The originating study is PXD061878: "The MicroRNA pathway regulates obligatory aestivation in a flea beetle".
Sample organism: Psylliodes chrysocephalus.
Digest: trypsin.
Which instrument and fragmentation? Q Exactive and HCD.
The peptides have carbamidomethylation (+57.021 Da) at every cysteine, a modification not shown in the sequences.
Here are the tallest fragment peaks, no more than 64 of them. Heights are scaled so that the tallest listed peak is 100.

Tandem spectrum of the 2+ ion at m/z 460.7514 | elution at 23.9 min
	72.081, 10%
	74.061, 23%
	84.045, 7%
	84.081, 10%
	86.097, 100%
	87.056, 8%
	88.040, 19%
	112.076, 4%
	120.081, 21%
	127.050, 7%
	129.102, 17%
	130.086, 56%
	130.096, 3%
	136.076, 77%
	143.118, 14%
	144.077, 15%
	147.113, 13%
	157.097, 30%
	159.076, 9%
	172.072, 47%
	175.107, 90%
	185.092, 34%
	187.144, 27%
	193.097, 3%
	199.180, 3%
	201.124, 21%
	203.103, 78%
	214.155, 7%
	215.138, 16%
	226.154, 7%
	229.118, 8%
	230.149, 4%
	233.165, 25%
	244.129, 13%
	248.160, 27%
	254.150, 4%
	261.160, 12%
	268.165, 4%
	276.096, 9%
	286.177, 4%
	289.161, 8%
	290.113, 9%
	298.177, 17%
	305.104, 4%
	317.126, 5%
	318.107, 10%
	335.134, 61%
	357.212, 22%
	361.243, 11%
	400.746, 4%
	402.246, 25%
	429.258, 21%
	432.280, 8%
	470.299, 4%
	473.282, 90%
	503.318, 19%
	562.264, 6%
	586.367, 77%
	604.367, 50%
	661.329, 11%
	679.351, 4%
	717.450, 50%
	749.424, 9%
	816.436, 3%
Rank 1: NGYIALNR [0.75]; NGYIAINR [0.20]
The I/L forms fit the peaks equally well.
Observed mass: 919.488 Da
Peak identities for the first candidate:
y2	289.161
y3	402.246
y4	473.282
y5	586.367
y6	749.424
b2	172.072
b3	335.134
b3-H2O	317.126
b3-NH3	318.107
a1	87.056
a2	144.077
imm(L/I)	86.097
imm(Y)	136.076